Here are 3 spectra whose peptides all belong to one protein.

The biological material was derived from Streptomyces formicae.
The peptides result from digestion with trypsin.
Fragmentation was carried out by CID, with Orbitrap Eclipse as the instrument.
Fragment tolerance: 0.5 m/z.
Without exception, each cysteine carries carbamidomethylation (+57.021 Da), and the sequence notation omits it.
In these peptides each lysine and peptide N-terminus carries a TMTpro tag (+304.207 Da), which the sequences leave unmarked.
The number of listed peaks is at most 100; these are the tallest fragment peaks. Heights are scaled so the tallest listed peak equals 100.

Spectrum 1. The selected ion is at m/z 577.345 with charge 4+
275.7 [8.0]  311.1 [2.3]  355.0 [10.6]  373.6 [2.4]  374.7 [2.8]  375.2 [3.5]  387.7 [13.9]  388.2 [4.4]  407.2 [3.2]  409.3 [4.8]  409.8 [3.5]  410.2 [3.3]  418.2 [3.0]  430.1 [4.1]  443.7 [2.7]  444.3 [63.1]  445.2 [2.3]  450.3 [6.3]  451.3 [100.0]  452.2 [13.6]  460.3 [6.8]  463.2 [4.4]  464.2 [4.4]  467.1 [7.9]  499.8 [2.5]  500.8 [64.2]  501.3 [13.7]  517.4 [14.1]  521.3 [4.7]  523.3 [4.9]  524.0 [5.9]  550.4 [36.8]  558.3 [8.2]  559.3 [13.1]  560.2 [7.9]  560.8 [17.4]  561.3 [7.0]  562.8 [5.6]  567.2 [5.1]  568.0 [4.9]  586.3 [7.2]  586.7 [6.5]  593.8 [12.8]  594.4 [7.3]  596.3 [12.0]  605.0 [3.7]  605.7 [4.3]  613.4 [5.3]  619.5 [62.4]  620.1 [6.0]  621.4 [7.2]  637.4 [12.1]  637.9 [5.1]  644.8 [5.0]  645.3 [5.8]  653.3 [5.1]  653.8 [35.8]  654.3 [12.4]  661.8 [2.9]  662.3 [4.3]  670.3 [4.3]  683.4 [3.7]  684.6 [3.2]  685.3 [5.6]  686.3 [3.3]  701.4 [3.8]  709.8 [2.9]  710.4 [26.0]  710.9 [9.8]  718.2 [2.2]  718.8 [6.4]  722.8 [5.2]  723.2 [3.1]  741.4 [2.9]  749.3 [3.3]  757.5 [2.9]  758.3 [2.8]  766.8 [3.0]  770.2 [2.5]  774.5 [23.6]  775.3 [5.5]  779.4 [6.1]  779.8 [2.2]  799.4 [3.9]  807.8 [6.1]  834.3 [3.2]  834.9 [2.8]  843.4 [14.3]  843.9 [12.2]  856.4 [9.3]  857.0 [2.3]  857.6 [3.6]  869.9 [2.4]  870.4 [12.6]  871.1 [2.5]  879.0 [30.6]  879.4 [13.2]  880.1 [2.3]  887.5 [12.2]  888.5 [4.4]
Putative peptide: LLNELLDASNGLGAAVK
P(correct): 99%
Annotation: 418.2 b1+; 444.3 b5++; 451.3 y1+; 452.2 y1+ iso1; 500.8 b6++; 517.4 y8++; 550.4 y2+; 560.8 y9++; 593.8 b8++; 596.3 y10++; 621.4 y3+; 637.4 b9++; 653.8 y11++; 710.4 y12++; 774.5 b4+; 775.3 b4+ iso1; 843.4 b14++; 879.0 b15++; 887.5 b5+

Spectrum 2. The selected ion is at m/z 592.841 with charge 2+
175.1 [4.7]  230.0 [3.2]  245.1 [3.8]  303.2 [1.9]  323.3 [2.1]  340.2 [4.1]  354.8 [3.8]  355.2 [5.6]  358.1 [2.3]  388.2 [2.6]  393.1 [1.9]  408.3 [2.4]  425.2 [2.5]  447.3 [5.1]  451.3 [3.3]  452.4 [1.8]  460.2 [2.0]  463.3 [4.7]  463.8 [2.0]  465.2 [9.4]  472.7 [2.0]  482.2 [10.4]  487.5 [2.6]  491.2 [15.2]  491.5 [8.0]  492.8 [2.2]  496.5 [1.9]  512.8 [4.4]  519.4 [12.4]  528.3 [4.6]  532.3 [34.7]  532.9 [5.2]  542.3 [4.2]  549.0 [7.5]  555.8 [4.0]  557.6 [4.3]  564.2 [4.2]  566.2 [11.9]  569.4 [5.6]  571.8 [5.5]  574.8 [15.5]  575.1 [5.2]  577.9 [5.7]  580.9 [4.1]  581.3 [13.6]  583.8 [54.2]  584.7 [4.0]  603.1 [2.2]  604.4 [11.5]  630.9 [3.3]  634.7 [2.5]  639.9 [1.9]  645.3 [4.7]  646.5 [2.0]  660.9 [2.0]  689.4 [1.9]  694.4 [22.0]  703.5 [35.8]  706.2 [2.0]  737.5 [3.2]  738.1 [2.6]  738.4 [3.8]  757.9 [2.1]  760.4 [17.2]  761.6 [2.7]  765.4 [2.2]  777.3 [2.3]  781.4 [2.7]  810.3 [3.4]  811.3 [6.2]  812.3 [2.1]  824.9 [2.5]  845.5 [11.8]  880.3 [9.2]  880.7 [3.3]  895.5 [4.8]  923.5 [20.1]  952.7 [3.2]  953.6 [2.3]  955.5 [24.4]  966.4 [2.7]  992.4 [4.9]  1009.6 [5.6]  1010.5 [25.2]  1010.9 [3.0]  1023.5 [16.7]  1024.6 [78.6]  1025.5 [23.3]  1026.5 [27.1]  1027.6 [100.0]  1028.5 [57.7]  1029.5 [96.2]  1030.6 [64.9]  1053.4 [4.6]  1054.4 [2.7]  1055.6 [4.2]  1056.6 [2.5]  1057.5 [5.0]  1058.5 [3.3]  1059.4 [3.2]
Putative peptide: WLVGYSR
P(correct): 99%
Annotation: 175.1 y1+; 425.2 y3+; 463.3 a1+; 465.2 y4-NH3+; 482.2 y4+; 491.2 b1+; 581.3 y5+; 583.8 precursor-H2O++; 604.4 b2+; 694.4 y6+; 703.5 b3+; 760.4 b4+; 761.6 b4+ iso1; 895.5 a5+; 923.5 b5+; 1010.5 b6+

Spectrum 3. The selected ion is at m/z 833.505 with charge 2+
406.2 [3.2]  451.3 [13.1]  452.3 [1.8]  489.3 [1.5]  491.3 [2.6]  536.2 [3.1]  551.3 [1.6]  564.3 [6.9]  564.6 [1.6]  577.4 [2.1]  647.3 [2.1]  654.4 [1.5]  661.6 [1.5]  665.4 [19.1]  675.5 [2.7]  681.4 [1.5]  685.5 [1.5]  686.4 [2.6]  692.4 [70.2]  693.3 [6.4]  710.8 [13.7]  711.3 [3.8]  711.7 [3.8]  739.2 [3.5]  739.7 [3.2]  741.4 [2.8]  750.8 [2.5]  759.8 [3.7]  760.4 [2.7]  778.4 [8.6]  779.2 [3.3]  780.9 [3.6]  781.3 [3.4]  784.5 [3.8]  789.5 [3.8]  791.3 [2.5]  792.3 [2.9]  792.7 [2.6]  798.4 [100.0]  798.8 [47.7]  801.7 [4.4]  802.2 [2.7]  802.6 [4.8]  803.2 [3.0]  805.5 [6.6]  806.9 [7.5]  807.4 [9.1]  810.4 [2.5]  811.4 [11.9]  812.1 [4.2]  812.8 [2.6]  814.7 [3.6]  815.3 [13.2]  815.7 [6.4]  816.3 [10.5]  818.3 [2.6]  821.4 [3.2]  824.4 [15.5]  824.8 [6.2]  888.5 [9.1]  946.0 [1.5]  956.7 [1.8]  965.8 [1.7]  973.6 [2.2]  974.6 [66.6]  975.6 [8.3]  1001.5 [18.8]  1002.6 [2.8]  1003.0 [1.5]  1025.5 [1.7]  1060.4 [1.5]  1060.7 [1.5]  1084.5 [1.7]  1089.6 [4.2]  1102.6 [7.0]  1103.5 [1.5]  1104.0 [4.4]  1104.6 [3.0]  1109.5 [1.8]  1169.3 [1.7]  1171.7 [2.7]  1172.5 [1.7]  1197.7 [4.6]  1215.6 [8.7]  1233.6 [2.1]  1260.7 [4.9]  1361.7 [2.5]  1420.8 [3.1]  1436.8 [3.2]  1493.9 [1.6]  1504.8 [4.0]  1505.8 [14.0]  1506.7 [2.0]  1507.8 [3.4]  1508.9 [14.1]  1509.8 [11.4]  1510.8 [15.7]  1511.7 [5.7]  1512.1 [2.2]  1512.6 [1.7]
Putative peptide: TGNDPVITLK
P(correct): 99%
Annotation: 406.2 b1+; 451.3 y1+; 452.3 y1+ iso1; 564.3 y2+; 577.4 b3+; 665.4 y3+; 675.5 b4-NH3+; 692.4 b4+; 693.3 b4+ iso1; 760.4 y4-H2O+; 778.4 y4+; 789.5 b5+; 824.4 precursor-H2O++; 888.5 b6+; 956.7 y6-H2O+; 973.6 a7+; 974.6 y6+; 975.6 y6+ iso1; 1001.5 b7+; 1002.6 b7+ iso1; 1089.6 y7+; 1102.6 b8+; 1103.5 b8+ iso1; 1197.7 b9-H2O+; 1215.6 b9+; 1260.7 y9+

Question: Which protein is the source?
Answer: Small ribosomal subunit protein uS7 (rpsG, A0A291QDM7).

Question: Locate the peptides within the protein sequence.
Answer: TGNDPVITLK (54-63), WLVGYSR (103-109), LLNELLDASNGLGAAVK (120-136).

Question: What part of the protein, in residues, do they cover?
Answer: 34 of 156 amino acid residues (22%).